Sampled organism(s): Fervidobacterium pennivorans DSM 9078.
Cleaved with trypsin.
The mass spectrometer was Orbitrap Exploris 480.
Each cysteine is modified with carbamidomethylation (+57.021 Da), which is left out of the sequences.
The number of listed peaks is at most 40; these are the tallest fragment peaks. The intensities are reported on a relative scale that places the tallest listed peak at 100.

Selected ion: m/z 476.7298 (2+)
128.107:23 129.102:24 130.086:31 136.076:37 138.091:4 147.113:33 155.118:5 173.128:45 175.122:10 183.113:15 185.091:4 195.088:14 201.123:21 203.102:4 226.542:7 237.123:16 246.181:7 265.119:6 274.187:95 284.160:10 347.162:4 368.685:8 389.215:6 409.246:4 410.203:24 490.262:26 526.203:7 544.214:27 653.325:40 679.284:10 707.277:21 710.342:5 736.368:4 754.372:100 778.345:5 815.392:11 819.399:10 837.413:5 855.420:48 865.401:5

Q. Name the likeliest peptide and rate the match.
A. HGSFDYVK (0.99)

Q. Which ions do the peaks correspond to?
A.
mz,ion
147.113,y1 +K
246.181,y2 +V
409.246,y3 +Y
815.392,y7
195.088,b2 +HG
544.214,b5 +SFD
707.277,b6 +Y
129.102,y1-H2O
130.086,y1-NH3
653.325,y5-H2O
526.203,b5-H2O
679.284,a6
136.076,immonium Y

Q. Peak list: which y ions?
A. y1, y2, y3 and y7.